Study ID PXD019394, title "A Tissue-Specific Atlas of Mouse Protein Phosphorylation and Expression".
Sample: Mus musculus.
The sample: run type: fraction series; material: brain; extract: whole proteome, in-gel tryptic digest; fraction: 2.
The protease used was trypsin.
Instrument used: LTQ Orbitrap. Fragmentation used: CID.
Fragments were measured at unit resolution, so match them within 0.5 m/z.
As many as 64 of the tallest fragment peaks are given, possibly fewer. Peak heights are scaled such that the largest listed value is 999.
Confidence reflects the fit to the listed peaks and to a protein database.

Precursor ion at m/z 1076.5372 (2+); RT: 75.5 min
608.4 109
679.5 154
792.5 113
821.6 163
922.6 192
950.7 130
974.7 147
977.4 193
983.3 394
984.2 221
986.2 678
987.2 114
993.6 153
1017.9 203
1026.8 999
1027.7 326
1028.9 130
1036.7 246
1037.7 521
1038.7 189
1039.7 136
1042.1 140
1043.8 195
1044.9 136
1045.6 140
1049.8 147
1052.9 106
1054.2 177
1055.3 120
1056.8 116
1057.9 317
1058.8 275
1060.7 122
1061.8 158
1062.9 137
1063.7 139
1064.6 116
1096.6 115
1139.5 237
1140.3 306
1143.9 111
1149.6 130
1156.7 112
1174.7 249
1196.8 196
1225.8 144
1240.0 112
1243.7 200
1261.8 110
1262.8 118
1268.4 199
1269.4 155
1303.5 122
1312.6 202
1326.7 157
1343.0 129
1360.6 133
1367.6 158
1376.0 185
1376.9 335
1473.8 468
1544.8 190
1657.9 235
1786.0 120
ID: GPSIALDTAC[+57.0215]SSSLLALQNAY
Reliability: highly likely, 85%
Runners-up: none of these (less likely, 15%)
Modified residues: carbamidomethylation on C10; Mass error: +3.7 ppm; Share of listed intensity explained: 14%; Bonds covered: 6 of 20; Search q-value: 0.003; Taxon: Mus musculus; Precursor neutral mass: 2151.060 Da
Explained peaks:
- b15, 1473.8
- b17, 1657.9
- b16, 1544.8
- y12, 1326.7
- y6, 679.5
- b14, 1360.6
- y11-NH3, 1149.6
- b18, 1786.0
- y7, 792.5
- y5, 608.4